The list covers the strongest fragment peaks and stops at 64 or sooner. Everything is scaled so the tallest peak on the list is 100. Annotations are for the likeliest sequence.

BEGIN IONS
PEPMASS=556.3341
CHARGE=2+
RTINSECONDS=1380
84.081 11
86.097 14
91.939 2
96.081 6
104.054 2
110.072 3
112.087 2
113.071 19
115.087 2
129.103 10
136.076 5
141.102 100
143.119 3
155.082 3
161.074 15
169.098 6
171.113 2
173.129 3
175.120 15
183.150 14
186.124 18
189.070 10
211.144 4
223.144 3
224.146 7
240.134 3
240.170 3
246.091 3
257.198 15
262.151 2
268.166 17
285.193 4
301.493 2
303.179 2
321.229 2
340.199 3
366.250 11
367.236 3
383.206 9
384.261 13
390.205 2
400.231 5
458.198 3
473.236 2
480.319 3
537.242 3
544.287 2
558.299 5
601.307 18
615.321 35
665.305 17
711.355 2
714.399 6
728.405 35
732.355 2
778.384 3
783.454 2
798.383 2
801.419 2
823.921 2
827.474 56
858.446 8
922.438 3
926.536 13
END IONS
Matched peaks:
175.120  y1
303.179  y3
400.231  y4
558.299  y6
615.321  y7
728.405  y8
827.474  y9
926.536  y10
186.124  b1
285.193  b2
384.261  b3
383.206  y4-NH3
268.166  b2-NH3
366.250  b3-H2O
367.236  b3-NH3
480.319  b4-NH3
257.198  a2
143.119  int(LG-CO)
155.082  int(PG)
171.113  int(LG)
84.081  imm K-NH3
86.097  imm L/I
112.087  imm R-NH3
Leading candidate: (cam)-KVVLGGTPGAR (moderate); or K(cam)VVLGGTPGAR (very weak)
The peaks do not settle the modification site.
Measured neutral mass: 1110.654 Da

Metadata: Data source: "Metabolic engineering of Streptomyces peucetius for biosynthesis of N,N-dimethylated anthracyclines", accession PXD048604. This one is from Streptomyces peucetius subsp. caesius. Enzyme: trypsin. Data were collected with HCD fragmentation on Q Exactive HF.